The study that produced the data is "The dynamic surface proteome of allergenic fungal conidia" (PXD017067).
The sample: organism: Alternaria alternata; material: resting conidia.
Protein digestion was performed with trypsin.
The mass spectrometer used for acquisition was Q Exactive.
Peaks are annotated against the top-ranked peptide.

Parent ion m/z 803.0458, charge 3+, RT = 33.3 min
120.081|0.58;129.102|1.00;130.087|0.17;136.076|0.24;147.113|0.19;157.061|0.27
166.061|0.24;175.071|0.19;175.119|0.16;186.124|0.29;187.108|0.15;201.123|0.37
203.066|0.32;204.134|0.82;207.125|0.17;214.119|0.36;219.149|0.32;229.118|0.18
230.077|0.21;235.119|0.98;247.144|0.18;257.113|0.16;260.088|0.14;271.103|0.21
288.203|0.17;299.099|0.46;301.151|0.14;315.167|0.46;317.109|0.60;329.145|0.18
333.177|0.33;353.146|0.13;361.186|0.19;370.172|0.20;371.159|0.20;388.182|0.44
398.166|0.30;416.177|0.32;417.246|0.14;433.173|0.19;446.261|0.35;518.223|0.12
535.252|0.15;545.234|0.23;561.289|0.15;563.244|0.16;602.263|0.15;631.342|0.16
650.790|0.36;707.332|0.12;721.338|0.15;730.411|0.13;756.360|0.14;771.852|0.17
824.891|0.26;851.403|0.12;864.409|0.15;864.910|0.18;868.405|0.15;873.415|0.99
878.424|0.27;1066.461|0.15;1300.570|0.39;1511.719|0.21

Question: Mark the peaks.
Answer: 120.081: Imm-F | 129.102: y(1)-H2O | 130.087: y(1)-NH3 | 136.076: Imm-Y | 147.113: y(1) | 175.071: a(2) | 186.124: y(2)-H2O | 187.108: y(2)-NH3 | 201.123: int. DI-CO | 203.066: b(2) | 204.134: y(2) | 207.125: int. PH-CO | 214.119: int. GGV | 219.149: int. VF-CO | 229.118: int. DI | 230.077: int. DGG | 235.119: int. PH | 247.144: int. VF | 260.088: b(3) | 299.099: b(4)-H2O | 315.167: y(3)-H2O | 317.109: b(4) | 329.145: int. DGGV | 333.177: y(3) | 361.186: int. GGVF | 388.182: a(5) | 398.166: b(5)-H2O | 416.177: b(5) | 433.173: int. PGYD | 446.261: y(4) | 535.252: a(6) | 545.234: b(6)-H2O | 561.289: y(5) | 563.244: b(6) | 721.338: int. PHSENR | 756.360: y(13) 2+ | 824.891: y(14) 2+ | 864.409: y(15)-H2O 2+ | 864.910: y(15)-NH3 2+ | 873.415: y(15) 2+ | 878.424: y(8) | 1511.719: y(13)

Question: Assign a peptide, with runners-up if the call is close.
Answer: SDGGVFVPHSENRFPGYDIEGK
Probability correct: 99%
Lower-ranked matches: nothing close

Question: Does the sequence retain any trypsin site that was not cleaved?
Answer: 1: after R13.

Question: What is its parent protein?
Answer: 60S ribosomal protein (AA0117_g7267, A0A177DFZ5, Alternaria alternata), residues 170 to 191.

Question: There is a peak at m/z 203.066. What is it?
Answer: The ion at m/z 203.066 is b(2), corresponding to the first 2 residues (SD), charge 1+.

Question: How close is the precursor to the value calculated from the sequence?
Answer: Theory gives m/z 803.0486; the error is then -3.5 ppm.